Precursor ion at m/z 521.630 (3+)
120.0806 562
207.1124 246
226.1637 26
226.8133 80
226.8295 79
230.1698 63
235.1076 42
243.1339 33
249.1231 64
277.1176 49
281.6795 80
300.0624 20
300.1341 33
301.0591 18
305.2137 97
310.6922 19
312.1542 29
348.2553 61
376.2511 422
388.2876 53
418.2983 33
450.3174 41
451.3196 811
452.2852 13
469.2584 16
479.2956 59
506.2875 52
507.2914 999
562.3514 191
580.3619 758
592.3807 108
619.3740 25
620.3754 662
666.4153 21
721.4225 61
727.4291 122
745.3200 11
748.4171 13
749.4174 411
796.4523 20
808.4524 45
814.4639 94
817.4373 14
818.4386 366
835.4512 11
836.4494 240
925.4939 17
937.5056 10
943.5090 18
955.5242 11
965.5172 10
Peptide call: [TMTpro]-AMLESFEK[TMTpro]
How sure: secure
Modified residues: a TMTpro tag on the N-terminus and a TMTpro tag on K8 | Explained intensity: 91% | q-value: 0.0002 | Protein match: TIGR03545 family protein (Bd2946, Q6MJ40) | Protein positions: 194-201 | Protein's organism: Bdellovibrio bacteriovorus | Precursor neutral mass: 1561.868 Da | Order not fixed by the main ion series: none
Marked peaks: 507.29 -> b2, 451.32 -> y1, 580.36 -> y2, 620.38 -> b3, 120.08 -> imm(F), 376.25 -> b1, 749.42 -> b4, 818.44 -> b5-H2O, 207.11 -> SF-CO internal, 836.45 -> b5, 562.35 -> y2-H2O, 727.43 -> y3, 592.38 -> a3, 305.21 -> cleaved tag, 814.46 -> y4, 281.68 -> y2-H2O(2+), 249.12 -> FE-CO internal, 348.26 -> a1, 721.42 -> a4, 479.30 -> a2, 277.12 -> FE internal, 808.45 -> a5, 235.11 -> SF internal, 243.13 -> LE internal, 226.16 -> y1(2+), 796.45 -> y4-H2O, 943.51 -> y5, 925.49 -> y5-H2O

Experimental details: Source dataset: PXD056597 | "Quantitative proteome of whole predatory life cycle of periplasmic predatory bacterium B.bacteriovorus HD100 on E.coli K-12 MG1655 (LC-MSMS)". Organism: Bdellovibrio bacteriovorus HD100. The sample: strain: HD100 and K-12 MG1655; material: cell pellet; genotype: wild type; medium: Ca/HEPES buffer. Cleavage enzyme: trypsin. Analysis was carried out on Orbitrap Fusion Lumos.